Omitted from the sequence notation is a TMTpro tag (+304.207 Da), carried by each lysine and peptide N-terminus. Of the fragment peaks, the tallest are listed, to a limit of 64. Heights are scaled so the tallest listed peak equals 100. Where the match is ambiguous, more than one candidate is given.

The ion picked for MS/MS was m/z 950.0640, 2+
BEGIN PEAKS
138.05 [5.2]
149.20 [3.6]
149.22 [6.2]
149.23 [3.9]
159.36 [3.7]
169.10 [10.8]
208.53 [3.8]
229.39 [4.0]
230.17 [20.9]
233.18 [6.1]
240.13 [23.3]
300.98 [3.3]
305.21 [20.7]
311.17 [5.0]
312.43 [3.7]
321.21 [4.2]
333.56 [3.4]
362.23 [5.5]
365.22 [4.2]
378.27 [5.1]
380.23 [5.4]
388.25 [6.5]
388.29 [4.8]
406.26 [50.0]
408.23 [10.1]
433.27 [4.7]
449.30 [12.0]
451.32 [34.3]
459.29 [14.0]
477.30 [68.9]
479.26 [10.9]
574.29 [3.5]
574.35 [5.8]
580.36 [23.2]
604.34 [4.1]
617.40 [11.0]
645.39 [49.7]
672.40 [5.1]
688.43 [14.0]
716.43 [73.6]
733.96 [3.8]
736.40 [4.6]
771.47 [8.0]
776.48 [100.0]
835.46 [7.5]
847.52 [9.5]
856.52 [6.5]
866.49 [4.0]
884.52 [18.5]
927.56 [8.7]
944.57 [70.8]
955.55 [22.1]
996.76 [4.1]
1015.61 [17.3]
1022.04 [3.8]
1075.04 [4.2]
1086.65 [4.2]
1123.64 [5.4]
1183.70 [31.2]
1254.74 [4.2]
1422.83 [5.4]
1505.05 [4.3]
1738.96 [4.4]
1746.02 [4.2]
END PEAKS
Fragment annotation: 451.32 [y1], 580.36 [y2], 776.48 [y4], 847.52 [y5], 944.57 [y6], 1015.61 [y7], 1086.65 [y8], 1183.70 [y9], 1254.74 [y10], 1422.83 [y12], 406.26 [b1], 477.30 [b2], 574.35 [b3], 645.39 [b4], 716.43 [b5], 884.52 [b7], 955.55 [b8], 1123.64 [b10], 927.56 [y6-NH3], 459.29 [b2-H2O], 378.27 [a1], 449.30 [a2], 617.40 [a4], 688.43 [a5], 856.52 [a7], 169.10 [internal-AP], 240.13 [internal-APA], 311.17 [internal-APAA], 365.22 [internal-PAPV], 408.23 [internal-PAAPA], 479.26 [internal-PAAPAA], 305.21 [cleaved tag]
Potential peptides:
1) TAPAAPAAPAPVEK (confidence 0.99)
Mods: only the fixed ones
Precursor mass error: +0.6 ppm
Intensity explained: 82%
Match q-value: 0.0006
Protein: Histone H1.3 (H1-3, P43277)
Protein positions: 4-17
Measured neutral mass: 1898.113 Da
Cleavage: one end was not made by the enzyme
Order taken from the database: P11-V12

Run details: The sample originates from Mus musculus. Conditions of this sample: strain: C57BL/6J; genotype: wild type; mixed in run: ages 6, 15, 24 and 30 months. Proteolysis: trypsin. MS used: Orbitrap Fusion Lumos.